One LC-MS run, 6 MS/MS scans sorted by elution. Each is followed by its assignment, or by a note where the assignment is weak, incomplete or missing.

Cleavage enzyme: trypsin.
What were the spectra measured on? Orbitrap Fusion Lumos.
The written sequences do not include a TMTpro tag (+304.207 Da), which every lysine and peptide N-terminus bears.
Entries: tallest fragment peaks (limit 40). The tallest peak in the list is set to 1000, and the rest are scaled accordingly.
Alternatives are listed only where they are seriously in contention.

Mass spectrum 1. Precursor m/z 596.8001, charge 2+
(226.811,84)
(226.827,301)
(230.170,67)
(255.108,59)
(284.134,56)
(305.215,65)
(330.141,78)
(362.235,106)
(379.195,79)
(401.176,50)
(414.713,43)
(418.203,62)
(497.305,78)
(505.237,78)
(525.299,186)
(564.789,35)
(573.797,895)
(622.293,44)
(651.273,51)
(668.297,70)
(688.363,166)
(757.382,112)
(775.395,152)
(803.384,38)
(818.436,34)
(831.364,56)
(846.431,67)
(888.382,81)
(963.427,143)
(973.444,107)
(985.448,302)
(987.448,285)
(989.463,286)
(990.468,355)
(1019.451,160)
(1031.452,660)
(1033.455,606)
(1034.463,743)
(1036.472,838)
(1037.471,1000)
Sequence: GYYSAGS(+27.99)R
Est. probability: 85%
Chemical formula: C46[13C]7H78N12[15N]2O17
Explained intensity: 16%
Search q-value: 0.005
Organism: Bdellovibrio bacteriovorus
Residues the ladder does not order: G6-R8
Peak labels:
- 418.203: y4
- 505.237: y5 +S
- 668.297: y6 +Y
- 831.364: y7 +Y
- 362.235: b1 +G
- 525.299: b2 +Y
- 688.363: b3 +Y
- 775.395: b4 +S
- 846.431: b5 +A
- 330.141: y3-NH3
- 401.176: y4-NH3
- 651.273: y6-NH3
- 757.382: b4-H2O
- 497.305: a2
- 818.436: a5
- 305.215: tag ion

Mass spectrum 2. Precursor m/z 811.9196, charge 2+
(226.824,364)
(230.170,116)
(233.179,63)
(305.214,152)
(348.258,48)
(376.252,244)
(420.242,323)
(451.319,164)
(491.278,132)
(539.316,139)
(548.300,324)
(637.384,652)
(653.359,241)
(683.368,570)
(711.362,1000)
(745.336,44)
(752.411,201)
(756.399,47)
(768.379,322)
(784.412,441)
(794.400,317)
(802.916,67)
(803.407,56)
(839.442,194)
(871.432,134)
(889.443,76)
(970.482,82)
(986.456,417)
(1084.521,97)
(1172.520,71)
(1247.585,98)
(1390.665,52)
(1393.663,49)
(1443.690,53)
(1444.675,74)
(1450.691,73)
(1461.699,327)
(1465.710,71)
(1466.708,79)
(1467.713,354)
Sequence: AYNMSN(+0.98)GEK
Est. probability: 99%
Chemical formula: C57[13C]14H113N13[15N]4O23S
Explained intensity: 37%
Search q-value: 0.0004
Residues the ladder does not order: G7-E8
Peak labels:
- 451.319: y1 +K
- 637.384: y3 +GE
- 752.411: y4 +N(+0.98)
- 839.442: y5 +S
- 970.482: y6 +M
- 1084.521: y7 +N
- 1247.585: y8 +Y
- 376.252: b1 +A
- 539.316: b2 +Y
- 653.359: b3 +N
- 871.432: b5 +MS
- 986.456: b6 +N(+0.98)
- 1172.520: b8 +GE
- 348.258: a1
- 802.916: precursor-H2O^2+
- 803.407: precursor-NH3^2+
- 305.214: tag ion

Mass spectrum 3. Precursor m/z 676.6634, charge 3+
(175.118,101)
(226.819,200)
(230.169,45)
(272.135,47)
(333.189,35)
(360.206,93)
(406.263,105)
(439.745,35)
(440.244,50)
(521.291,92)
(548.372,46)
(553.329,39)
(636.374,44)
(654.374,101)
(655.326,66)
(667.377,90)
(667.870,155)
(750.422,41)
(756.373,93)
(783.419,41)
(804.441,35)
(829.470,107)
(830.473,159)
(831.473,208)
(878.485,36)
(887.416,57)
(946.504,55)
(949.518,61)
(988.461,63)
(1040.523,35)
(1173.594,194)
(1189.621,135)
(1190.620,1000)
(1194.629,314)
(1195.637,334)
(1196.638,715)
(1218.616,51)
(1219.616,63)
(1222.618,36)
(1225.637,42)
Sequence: TFTT(+27.99)QETMTNAHSAR
Est. probability: 40%
Peak labels:
- 175.118: y1 +R
- 333.189: y3 +SA
- 655.326: y6 +NAH
- 756.373: y7 +T
- 887.416: y8 +M
- 988.461: y9 +T
- 406.263: b1 +T
- 553.329: b2 +F
- 654.374: b3 +T
- 783.419: b4 +T(+27.99)
- 1040.523: b6 +QE

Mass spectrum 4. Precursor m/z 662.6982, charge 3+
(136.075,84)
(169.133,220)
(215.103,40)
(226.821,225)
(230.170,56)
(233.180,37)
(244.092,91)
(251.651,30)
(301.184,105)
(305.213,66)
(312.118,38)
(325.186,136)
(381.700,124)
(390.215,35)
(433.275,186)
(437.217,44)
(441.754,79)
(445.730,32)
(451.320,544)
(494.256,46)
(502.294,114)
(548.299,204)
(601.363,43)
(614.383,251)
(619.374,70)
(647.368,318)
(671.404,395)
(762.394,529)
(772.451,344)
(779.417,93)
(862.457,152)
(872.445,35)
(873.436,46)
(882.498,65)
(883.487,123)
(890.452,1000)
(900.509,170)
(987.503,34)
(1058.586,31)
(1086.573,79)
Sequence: QS(+27.99)VDQPVQTGYK
Est. probability: 85%
Chemical formula: C75[13C]14H142N18[15N]4O28
Explained intensity: 79%
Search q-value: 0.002
Residues the ladder does not order: none
Peak labels:
- 451.320: y1 +K
- 614.383: y2 +Y
- 671.404: y3 +G
- 772.451: y4 +T
- 900.509: y5 +Q
- 433.275: b1 +Q
- 548.299: b2 +S(+27.99)
- 647.368: b3 +V
- 762.394: b4 +D
- 890.452: b5 +Q
- 987.503: b6 +P
- 1086.573: b7 +V
- 882.498: y5-H2O
- 883.487: y5-NH3
- 441.754: y5-H2O^2+
- 872.445: b5-H2O
- 619.374: a3
- 862.457: a5
- 215.103: int S(+27.99)V
- 244.092: int DQ
- 325.186: int QPV
- 136.075: Y immonium
- 305.213: tag ion

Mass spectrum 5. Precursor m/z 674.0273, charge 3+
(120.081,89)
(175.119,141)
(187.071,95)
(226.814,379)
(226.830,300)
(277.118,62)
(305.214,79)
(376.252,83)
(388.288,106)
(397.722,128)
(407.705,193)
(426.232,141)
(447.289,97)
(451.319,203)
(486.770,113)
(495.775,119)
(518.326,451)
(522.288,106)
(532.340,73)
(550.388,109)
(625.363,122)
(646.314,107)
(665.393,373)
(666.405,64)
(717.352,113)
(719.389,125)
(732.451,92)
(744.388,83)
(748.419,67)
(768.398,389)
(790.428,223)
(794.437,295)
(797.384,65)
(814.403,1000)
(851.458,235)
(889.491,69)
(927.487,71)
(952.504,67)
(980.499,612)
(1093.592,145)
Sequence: AAAFEGELIPAS(+27.99)QIDR
Est. probability: 85%
Chemical formula: C83[13C]7H143N21[15N]2O29
Explained intensity: 59%
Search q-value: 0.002
Residues the ladder does not order: S12-D15
Peak labels:
- 175.119: y1 +R
- 646.314: y5
- 717.352: y6 +A
- 814.403: y7 +P
- 407.705: y7^2+
- 927.487: y8 +I
- 376.252: b1 +A
- 447.289: b2 +A
- 518.326: b3 +A
- 665.393: b4 +F
- 794.437: b5 +E
- 851.458: b6 +G
- 980.499: b7 +E
- 1093.592: b8 +L
- 797.384: y7-NH3
- 952.504: a7
- 187.071: int EG
- 277.118: int FE
- 120.081: F immonium
- 305.214: tag ion

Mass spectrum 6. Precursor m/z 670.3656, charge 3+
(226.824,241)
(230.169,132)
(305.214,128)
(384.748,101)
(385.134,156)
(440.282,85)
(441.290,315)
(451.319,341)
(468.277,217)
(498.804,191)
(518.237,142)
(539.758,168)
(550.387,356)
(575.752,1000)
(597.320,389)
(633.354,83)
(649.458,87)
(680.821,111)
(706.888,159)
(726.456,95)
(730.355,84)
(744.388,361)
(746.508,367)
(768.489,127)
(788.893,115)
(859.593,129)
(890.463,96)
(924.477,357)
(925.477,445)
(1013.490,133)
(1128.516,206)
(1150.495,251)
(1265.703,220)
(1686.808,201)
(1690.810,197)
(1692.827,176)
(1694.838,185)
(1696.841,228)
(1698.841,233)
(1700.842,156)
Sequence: YEFPGDDIPVVK plus a sodium ion in place of a proton (+21.982 Da), site not determined
Est. probability: 90%
Organism: Bdellovibrio bacteriovorus
Peak labels:
- 451.319: y1 +K
- 550.387: y2 +V
- 649.458: y3 +V
- 746.508: y4 +P
- 859.593: y5 +I
- 498.804: y6^2+ +D(+21.98)
- 1265.703: y9 +PGD
- 633.354: y9^2+
- 706.888: y10^2+ +F
- 468.277: b1 +Y
- 597.320: b2 +E
- 744.388: b3 +F
- 1013.490: b6 +PGD
- 1150.495: b7 +D(+21.98)
- 440.282: a1
- 305.214: tag ion